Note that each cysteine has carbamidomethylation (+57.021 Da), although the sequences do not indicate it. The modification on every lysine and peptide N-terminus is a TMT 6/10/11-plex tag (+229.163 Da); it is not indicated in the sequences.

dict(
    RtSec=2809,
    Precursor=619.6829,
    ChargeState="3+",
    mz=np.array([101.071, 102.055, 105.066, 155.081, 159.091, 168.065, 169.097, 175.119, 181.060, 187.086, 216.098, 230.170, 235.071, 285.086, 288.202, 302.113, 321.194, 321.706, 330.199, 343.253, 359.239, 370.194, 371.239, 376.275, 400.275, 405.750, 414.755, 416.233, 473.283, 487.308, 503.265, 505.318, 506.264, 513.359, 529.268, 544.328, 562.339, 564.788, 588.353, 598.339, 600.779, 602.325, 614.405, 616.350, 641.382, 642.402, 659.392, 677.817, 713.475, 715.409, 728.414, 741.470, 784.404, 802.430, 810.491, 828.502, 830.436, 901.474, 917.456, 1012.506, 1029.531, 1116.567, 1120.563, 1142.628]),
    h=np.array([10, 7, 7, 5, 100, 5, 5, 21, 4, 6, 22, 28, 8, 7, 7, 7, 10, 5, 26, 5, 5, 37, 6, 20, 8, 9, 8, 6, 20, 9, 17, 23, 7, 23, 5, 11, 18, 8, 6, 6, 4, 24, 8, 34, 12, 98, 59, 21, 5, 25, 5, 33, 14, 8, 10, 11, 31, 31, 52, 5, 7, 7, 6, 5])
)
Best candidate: LGLEVSQADLENAIR (prob. 99%)
Mods: only the fixed ones | Chemical formula: C77[13C]4H138N21[15N]O27 | Monoisotopic mass: 1856.0206 Da | Precursor error: +3.4 ppm | Intensity explained: 42% | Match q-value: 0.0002 | Neutral mass: 1856.027 Da
Fragment matches: 175.119: y1+ | 288.202: y2+ | 359.239: y3+ | 473.283: y4+ | 602.325: y5+ | 715.409: y6+ | 830.436: y7+ | 901.474: y8+ | 1029.531: y9+ | 1116.567: y10+ | 343.253: b1+ | 400.275: b2+ | 513.359: b3+ | 642.402: b4+ | 741.470: b5+ | 828.502: b6+ | 1142.628: b9+ | 1012.506: y9-NH3+ | 506.264: y9-H2O++ | 810.491: b6-H2O+ | 614.405: a4+ | 713.475: a5+ | 101.071: immonium Q | 102.055: immonium E | 230.170: intact tag

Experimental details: This sample is of Oceanidesulfovibrio marinus origin. Sample conditions: run type: fraction series; strain: CS1; material: cells. Digestion was done with trypsin. MS/MS on Q Exactive Plus, fragmentation by HCD.